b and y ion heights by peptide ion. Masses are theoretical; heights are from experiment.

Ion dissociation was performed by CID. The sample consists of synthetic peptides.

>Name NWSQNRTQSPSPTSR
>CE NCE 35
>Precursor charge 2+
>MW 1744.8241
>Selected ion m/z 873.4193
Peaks
262.151 (476) = y2+
301.130 (1198) = b2+
363.199 (310) = y3+
366.188 (111) = y7++
388.162 (400) = b3+
430.217 (104) = y8++
444.210 (434) = b7++
460.251 (2898) = y4+
516.220 (300) = b4+
547.283 (742) = y5+
551.755 (57) = b9++
558.791 (1150) = y10++
600.281 (486) = b10++
615.813 (967) = y11++
630.263 (598) = b5+
643.797 (173) = b11++
644.336 (9999) = y6+
679.842 (2013) = y12++
692.324 (285) = b12++
723.358 (2568) = y13++
731.368 (6904) = y7+
786.363 (4184) = b14++
786.364 (4184) = b6+
816.398 (2671) = y14++
859.427 (6049) = y8+
887.412 (1091) = b7+
960.474 (7197) = y9+
1015.470 (4621) = b8+
1102.502 (5473) = b9+
1116.576 (238) = y10+
1199.555 (141) = b10+
1230.619 (213) = y11+
1286.587 (4660) = b11+
1383.640 (16) = b12+
1445.709 (88) = y13+
1484.688 (612) = b13+
1571.720 (2193) = b14+

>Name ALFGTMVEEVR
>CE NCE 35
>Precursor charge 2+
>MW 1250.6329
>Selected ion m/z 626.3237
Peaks
175.119 (17) = y1+
185.128 (202) = b2+
274.187 (917) = y2+
316.174 (38) = y5++
332.197 (607) = b3+
389.218 (375) = b4+
403.230 (1142) = y3+
432.218 (106) = y7++
490.266 (932) = b5+
532.273 (2846) = y4+
534.263 (9999) = y9++
590.805 (342) = y10++
621.307 (8) = b6+
631.341 (737) = y5+
720.375 (1431) = b7+
762.381 (2585) = y6+
849.417 (723) = b8+
863.429 (1482) = y7+
920.451 (3235) = y8+
978.460 (671) = b9+
1067.519 (2489) = y9+
1077.529 (916) = b10+

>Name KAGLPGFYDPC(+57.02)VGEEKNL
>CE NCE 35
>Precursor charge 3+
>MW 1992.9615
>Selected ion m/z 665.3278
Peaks
200.139 (24) = b2+
246.145 (200) = y2+
252.145 (4) = y4++
257.161 (29) = b3+
336.197 (45) = b7++
345.177 (24) = y6++
370.245 (1676) = b4+
374.240 (295) = y3+
394.711 (285) = y7++
417.729 (226) = b8++
467.298 (79) = b5+
474.726 (23) = y8++
475.243 (643) = b9++
503.282 (531) = y4+
523.253 (4231) = y9++
524.319 (252) = b6+
603.784 (693) = b11++
632.325 (581) = y5+
653.318 (2654) = b12++
671.388 (519) = b7+
681.829 (287) = b13++
689.346 (3169) = y6+
735.832 (55) = y12++
746.350 (724) = b14++
764.343 (67) = y13++
788.415 (745) = y7+
810.872 (1343) = b15++
812.869 (1514) = y14++
834.451 (560) = b8+
869.411 (174) = y15++
874.919 (3742) = b16++
897.922 (85) = y16++
931.941 (9999) = b17++
933.441 (4196) = y17++
948.445 (173) = y8+
949.478 (2619) = b9+
1045.498 (831) = y9+
1046.531 (225) = b10+
1160.525 (204) = y10+
1206.561 (192) = b11+
1305.630 (85) = b12+
1323.589 (43) = y11+
1362.651 (16) = b13+
1491.694 (25) = b14+
1620.736 (10) = b15+

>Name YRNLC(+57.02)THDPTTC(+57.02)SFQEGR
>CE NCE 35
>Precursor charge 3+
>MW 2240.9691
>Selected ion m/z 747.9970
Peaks
232.140 (248) = y2+
245.124 (42) = y4++
274.153 (18) = b4++
318.659 (30) = y5++
320.172 (190) = b2+
354.168 (315) = b5++
361.183 (257) = y3+
362.175 (78) = y6++
404.692 (138) = b6++
434.215 (198) = b3+
442.190 (298) = y7++
473.222 (937) = b7++
489.242 (463) = y4+
530.735 (9999) = b8++
543.238 (127) = y9++
547.299 (528) = b4+
579.261 (227) = b9++
591.764 (1691) = y10++
629.785 (412) = b10++
636.310 (541) = y5+
649.278 (850) = y11++
680.309 (510) = b11++
707.329 (1015) = b5+
717.807 (677) = y12++
723.342 (980) = y6+
760.324 (104) = b12++
768.331 (116) = y13++
803.840 (71) = b13++
808.377 (1073) = b6+
848.346 (188) = y14++
877.375 (236) = b14++
883.373 (1411) = y7+
941.404 (577) = b15++
945.436 (1069) = b7+
961.910 (221) = y16++
984.420 (1363) = y8+
1005.925 (1387) = b16++
1034.436 (129) = b17++
1060.463 (2993) = b8+
1085.468 (502) = y9+
1157.516 (28) = b9+
1182.521 (5117) = y10+
1258.563 (25) = b10+
1297.548 (720) = y11+
1359.611 (22) = b11+
1434.607 (17) = y12+

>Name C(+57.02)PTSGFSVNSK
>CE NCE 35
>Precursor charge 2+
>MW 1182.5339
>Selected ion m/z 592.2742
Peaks
234.145 (1587) = y2+
258.091 (3759) = b2+
341.182 (937) = y6++
348.188 (2654) = y3+
359.138 (3801) = b3+
369.693 (153) = y7++
413.209 (933) = y8++
446.170 (2507) = b4+
447.256 (1794) = y4+
463.733 (2096) = y9++
503.192 (1738) = b5+
512.259 (3964) = y10++
534.288 (7255) = y5+
650.260 (773) = b6+
681.357 (4006) = y6+
737.292 (719) = b7+
738.378 (9999) = y7+
825.410 (8329) = y8+
836.361 (1488) = b8+
926.458 (7729) = y9+
950.404 (826) = b9+
1023.511 (704) = y10+
1037.436 (1930) = b10+

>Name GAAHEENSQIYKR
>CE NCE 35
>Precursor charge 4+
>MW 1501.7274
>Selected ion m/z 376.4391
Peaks
129.066 (319) = b2+
152.111 (2) = y2++
156.097 (9) = y3+++
169.085 (10) = b4++
175.119 (31) = y1+
200.103 (10) = b3+
233.606 (24) = b5++
233.642 (24) = y3++
236.478 (5) = y5+++
265.489 (6) = y6+++
290.184 (18) = y4++
298.127 (37) = b6++
303.214 (23) = y2+
303.503 (23) = y7+++
337.162 (42) = b4+
346.517 (36) = y8+++
354.214 (60) = y5++
355.149 (85) = b7++
397.730 (183) = y6++
435.218 (223) = y10+++
443.546 (14) = b12+++
454.751 (262) = y7++
458.897 (9999) = y11+++
462.694 (18) = b9++
466.204 (68) = b5+
466.277 (68) = y3+
482.576 (274) = y12+++
519.236 (45) = b10++
519.272 (45) = y8++
579.361 (20) = y4+
583.794 (136) = y9++
595.247 (24) = b6+
652.323 (4) = y10++
664.815 (1) = b12++
707.420 (2) = y5+
709.290 (2) = b7+
723.360 (1) = y12++
794.452 (1) = y6+
796.322 (6) = b8+
924.381 (1) = b9+
1037.465 (1) = b10+
1037.537 (1) = y8+

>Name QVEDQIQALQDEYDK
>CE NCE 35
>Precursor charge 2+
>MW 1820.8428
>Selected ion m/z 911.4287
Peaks
262.140 (205) = y2+
357.177 (652) = b3+
425.203 (1587) = y3+
472.204 (904) = b4+
491.230 (15) = y8++
554.246 (1617) = y4+
555.259 (388) = y9++
600.262 (786) = b5+
611.801 (177) = y10++
669.273 (5537) = y5+
675.830 (168) = y11++
713.346 (1789) = b6+
733.344 (788) = y12++
797.331 (9272) = y6+
841.405 (1935) = b7+
847.399 (1116) = y14++
910.415 (13) = y7+
981.452 (9423) = y8+
1025.526 (2203) = b9+
1109.511 (9999) = y9+
1153.585 (1363) = b10+
1222.595 (3601) = y10+
1268.612 (672) = b11+
1350.654 (1271) = y11+
1397.654 (741) = b12+
1465.681 (1461) = y12+
1560.718 (426) = b13+
1594.723 (1843) = y13+
1675.745 (416) = b14+
1693.792 (77) = y14+

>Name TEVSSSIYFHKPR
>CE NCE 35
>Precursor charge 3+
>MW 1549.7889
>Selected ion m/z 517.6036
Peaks
175.119 (14) = y1+
231.098 (2001) = b2+
269.166 (24) = y4++
272.172 (58) = y2+
330.166 (409) = b3+
342.701 (65) = y5++
400.267 (93) = y3+
417.198 (79) = b4+
424.232 (118) = y6++
480.774 (59) = y7++
504.230 (16) = b5+
524.290 (74) = y8++
537.326 (72) = y4+
567.806 (797) = y9++
576.272 (16) = b10++
591.262 (7) = b6+
611.322 (3313) = y10++
640.320 (11) = b11++
660.857 (9999) = y11++
684.394 (33) = y5+
704.346 (9) = b7+
725.378 (436) = y12++
847.457 (48) = y6+
867.409 (15) = b8+
960.541 (4) = y7+
1014.478 (1) = b9+
1047.573 (1) = y8+

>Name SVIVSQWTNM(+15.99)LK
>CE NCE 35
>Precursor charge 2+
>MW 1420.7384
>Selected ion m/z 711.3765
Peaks
260.197 (762) = y2+
300.192 (3742) = b3+
399.260 (2374) = b4+
404.705 (12) = y6++
407.232 (1178) = y3+
486.292 (1756) = b5+
512.250 (533) = y8++
521.275 (4458) = y4+
561.784 (982) = y9++
614.351 (1705) = b6+
618.326 (5292) = y10++
622.323 (4758) = y5+
800.430 (2347) = b7+
808.402 (5927) = y6+
901.478 (2043) = b8+
936.461 (3044) = y7+
1015.521 (580) = b9+
1023.493 (9999) = y8+
1122.561 (3405) = y9+
1162.556 (1730) = b10+
1235.645 (512) = y10+
1275.640 (3103) = b11+

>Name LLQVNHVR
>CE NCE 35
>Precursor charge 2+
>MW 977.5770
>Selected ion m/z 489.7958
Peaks
175.119 (931) = y1+
227.175 (2096) = b2+
263.148 (68) = y4++
274.187 (1595) = y2+
312.682 (83) = y5++
353.206 (15) = b6++
355.234 (2800) = b3+
376.712 (7099) = y6++
411.246 (1947) = y3+
433.254 (6586) = y7++
454.302 (767) = b4+
525.289 (6249) = y4+
568.345 (286) = b5+
624.358 (8886) = y5+
705.404 (1188) = b6+
752.416 (9999) = y6+
804.473 (1481) = b7+
865.500 (301) = y7+

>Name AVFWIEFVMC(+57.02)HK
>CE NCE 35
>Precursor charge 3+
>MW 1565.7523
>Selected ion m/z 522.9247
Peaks
147.113 (1) = y1+
171.113 (245) = b2+
222.605 (1) = y3++
284.172 (3) = y2+
288.125 (5) = y4++
318.181 (73) = b3+
337.659 (4) = y5++
411.193 (22) = y6++
444.202 (27) = y3+
475.715 (23) = y7++
504.261 (171) = b4+
532.257 (120) = y8++
575.243 (25) = y4+
617.345 (19) = b5+
625.296 (524) = y9++
674.311 (14) = y5+
698.831 (9999) = y10++
710.831 (8) = b11++
746.387 (7) = b6+
748.365 (108) = y11++
821.380 (25) = y6+
893.456 (4) = b7+
950.422 (10) = y7+
992.524 (4) = b8+
1063.506 (5) = y8+
1249.586 (1) = y9+